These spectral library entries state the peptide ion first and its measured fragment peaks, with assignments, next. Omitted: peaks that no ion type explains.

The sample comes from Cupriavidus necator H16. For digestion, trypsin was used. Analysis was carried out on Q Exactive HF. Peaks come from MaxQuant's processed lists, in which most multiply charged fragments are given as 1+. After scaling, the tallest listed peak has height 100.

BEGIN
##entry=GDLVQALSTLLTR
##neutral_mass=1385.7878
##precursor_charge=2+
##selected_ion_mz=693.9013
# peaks
101.071 15 immonium Q / 173.056 12 b2 / 175.119 31 y1 / 200.103 11 internal QA / 228.135 20 internal VQ / 258.146 19 a3 / 276.167 17 y2 / 286.140 100 b3 /
372.226 8 y3-NH3 / 389.249 11 y3 / 502.336 9 y4 / 603.384 14 y5 / 690.415 46 y6 / 803.503 47 y7 / 874.537 70 y8 / 985.567 17 y9-NH3 /
1002.595 86 y9
END
P(correct): 99%

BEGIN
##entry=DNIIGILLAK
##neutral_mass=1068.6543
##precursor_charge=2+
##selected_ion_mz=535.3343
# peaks
129.102 9 y1-H2O / 130.087 6 y1-NH3 / 143.118 6 internal IG-CO / 147.113 7 y1 / 171.113 5 internal IG / 199.181 9 internal II-CO / 202.083 10 a2 / 212.067 14 b2-H2O /
213.050 11 b2-NH3 / 218.150 13 y2 / 227.176 4 internal II / 230.077 100 b2 / 284.197 27 internal IIG / 315.168 6 a3 / 331.232 9 y3 / 343.161 10 b3 /
397.281 12 internal IIGI / 444.321 8 y4 / 614.428 18 y6 / 727.503 13 y7
END
P(correct): 99%

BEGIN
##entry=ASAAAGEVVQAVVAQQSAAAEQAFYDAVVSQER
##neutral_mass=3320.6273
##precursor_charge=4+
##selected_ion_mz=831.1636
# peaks
101.071 41 immonium Q / 120.081 100 immonium F / 136.076 66 immonium Y / 143.081 17 internal AA / 159.076 22 b2 / 171.113 14 internal AV / 175.119 37 y1 / 200.103 27 internal QA /
212.103 46 b3-H2O / 230.113 37 b3 / 258.108 20 internal EQ / 273.155 14 a4 / 283.141 20 b4-H2O / 299.173 18 internal VQA / 301.150 38 b4 / 304.163 17 y2 /
311.134 16 internal AEQ-H2O / 328.161 13 internal AQQ / 329.145 16 internal AEQ / 372.189 12 b5 / 398.240 13 internal VVQA / 432.219 18 y3 / 519.253 75 y4 / 540.243 14 b7-H2O /
558.251 17 b7 / 618.321 74 y5 / 639.309 13 b8-H2O / 657.318 20 b8 / 717.387 33 y6 / 756.394 15 b9 / 788.420 26 y7 / 903.458 61 y8 /
955.477 36 b11 / 1054.544 18 b12 / 1066.518 69 y9 / 1213.569 25 y10 / 1284.605 22 y11
END
P(correct): 99%